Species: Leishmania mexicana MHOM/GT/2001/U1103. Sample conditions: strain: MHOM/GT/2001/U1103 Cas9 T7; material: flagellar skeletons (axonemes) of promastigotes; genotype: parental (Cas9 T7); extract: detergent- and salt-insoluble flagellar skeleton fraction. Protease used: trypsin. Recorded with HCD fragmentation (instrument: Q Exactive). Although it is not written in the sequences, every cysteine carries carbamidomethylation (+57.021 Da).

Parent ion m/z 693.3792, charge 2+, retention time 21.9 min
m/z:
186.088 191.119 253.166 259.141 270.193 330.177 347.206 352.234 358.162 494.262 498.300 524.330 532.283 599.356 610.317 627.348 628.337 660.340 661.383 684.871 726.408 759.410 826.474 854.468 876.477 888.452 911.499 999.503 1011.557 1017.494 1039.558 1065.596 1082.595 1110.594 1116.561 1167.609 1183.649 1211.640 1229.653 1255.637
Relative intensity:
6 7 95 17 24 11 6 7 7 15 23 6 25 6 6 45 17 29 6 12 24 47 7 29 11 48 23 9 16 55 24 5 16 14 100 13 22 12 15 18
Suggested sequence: LRVEEVQGQATR (prob. 0.99)
Modifications: none
Molecular formula: C57H100N20O20
Theoretical neutral mass: 1384.7423 Da
Backbone bonds with an ion: 10 of 11
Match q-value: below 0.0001
Observed mass: 1384.744 Da
Ion assignments: 186.088 QG internal | 253.166 b2-NH3 | 259.141 y2-NH3 | 270.193 b2 | 330.177 y3-NH3 | 347.206 y3 | 352.234 b3-NH3 | 358.162 VEE internal | 498.300 b4 | 532.283 y5 | 610.317 b5-NH3 | 627.348 b5 | 660.340 y6 | 684.871 precursor-NH3^2 | 726.408 b6 | 759.410 y7 | 826.474 a7 | 854.468 b7 | 888.452 y8 | 911.499 b8 | 999.503 y9-H2O | 1011.557 a9 | 1017.494 y9 | 1039.558 b9 | 1082.595 a10 | 1110.594 b10 | 1116.561 y10 | 1183.649 a11 | 1211.640 b11 | 1255.637 y11-NH3